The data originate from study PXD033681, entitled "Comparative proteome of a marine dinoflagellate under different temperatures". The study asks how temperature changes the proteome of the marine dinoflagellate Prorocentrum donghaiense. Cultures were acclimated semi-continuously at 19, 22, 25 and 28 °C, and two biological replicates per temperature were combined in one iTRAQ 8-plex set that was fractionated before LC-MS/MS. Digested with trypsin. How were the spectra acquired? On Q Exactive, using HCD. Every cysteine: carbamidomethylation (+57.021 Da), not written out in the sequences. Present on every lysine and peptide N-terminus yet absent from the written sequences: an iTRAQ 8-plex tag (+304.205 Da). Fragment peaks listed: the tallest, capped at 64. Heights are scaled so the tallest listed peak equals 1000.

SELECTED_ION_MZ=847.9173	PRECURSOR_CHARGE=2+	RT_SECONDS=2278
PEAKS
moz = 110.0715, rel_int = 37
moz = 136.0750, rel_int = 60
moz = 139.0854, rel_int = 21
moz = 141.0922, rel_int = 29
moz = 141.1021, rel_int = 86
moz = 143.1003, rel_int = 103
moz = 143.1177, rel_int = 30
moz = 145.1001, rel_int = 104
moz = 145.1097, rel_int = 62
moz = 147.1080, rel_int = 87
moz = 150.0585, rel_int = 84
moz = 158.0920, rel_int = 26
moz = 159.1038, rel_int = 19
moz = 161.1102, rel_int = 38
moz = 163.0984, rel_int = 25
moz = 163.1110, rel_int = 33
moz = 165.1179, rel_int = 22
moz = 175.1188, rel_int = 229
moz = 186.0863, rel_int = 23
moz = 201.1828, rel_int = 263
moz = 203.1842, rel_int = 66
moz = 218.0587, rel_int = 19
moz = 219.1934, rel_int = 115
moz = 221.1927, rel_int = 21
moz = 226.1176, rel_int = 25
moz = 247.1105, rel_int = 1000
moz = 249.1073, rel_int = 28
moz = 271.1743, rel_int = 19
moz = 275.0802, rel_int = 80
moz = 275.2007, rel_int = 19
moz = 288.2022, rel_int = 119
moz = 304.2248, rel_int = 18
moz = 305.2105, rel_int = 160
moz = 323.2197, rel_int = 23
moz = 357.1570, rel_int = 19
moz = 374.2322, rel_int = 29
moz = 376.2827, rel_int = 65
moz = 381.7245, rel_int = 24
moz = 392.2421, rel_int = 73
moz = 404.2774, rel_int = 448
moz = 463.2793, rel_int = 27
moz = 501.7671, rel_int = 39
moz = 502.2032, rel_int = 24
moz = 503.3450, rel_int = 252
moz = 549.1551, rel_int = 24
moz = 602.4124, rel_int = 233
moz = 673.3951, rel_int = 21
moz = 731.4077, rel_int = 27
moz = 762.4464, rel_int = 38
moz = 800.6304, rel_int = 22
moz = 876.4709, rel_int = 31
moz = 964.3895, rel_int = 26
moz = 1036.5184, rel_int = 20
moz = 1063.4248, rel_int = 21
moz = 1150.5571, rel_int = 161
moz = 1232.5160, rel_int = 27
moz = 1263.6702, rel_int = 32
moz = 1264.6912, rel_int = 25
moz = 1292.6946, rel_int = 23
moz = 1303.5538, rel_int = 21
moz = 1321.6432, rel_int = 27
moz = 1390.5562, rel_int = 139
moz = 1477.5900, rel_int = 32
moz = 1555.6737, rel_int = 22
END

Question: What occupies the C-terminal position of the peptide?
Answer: M, methionine.

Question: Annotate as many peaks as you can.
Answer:
y(1): 150.0585
y(2): 247.1105
b(1): 404.2774
b(2): 503.3450
b(3): 602.4124
b(4): 762.4464
b(7): 1036.5184
b(9): 1150.5571
b(10): 1263.6702
y(3)-H2O: 357.1570
a(1): 376.2827
int(GQ-CO): 158.0920
int(GQ): 186.0863
int(CG): 218.0587
int(QP): 226.1176
int(CGG): 275.0802
whole tag: 305.2105

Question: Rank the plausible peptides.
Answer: {"VVVCGGCGGIGQPM": 0.99}

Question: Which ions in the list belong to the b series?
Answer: b1, b2, b3, b4, b7, b9 and b10.